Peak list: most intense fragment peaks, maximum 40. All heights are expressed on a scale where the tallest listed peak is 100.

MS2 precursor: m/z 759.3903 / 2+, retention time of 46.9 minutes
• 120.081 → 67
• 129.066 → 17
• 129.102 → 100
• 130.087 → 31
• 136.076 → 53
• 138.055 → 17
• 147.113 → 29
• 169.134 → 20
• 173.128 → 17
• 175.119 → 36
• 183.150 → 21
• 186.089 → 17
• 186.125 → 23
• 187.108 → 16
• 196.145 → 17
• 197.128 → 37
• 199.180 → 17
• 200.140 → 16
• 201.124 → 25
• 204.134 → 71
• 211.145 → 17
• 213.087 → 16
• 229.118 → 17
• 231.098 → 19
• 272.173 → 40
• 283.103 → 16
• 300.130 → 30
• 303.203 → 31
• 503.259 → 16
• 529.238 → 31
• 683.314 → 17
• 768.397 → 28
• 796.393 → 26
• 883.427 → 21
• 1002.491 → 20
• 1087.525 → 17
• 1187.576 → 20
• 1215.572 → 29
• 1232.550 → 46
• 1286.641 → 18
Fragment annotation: imm. F at 120.081, y1-H2O at 129.102, y1-NH3 at 130.087, y1 at 147.113, y2-H2O at 186.125, y2-NH3 at 187.108, y2 at 204.134, y3 at 303.203, b4 at 529.238, b6 at 683.314, a7 at 768.397, b7 at 796.393, b8 at 883.427, b10 at 1087.525, a11 at 1187.576, b11 at 1215.572
What it could be:
* REENPGISFGQVGK: secure
Mods: none
Elemental formula: C65H104N20O22
Calculated mass: 1516.7634 Da
Mass error: +1.7 ppm
Matched intensity: 50%
Measured neutral mass: 1516.766 Da
Residues the ladder does not order: R1-N4, P5-G6, F9-G10

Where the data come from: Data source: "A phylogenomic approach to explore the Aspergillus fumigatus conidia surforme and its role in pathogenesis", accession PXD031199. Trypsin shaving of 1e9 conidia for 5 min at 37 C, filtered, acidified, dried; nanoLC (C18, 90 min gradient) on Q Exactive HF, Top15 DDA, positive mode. The sample was digested using trypsin. Mass spectrometer: Q Exactive HF.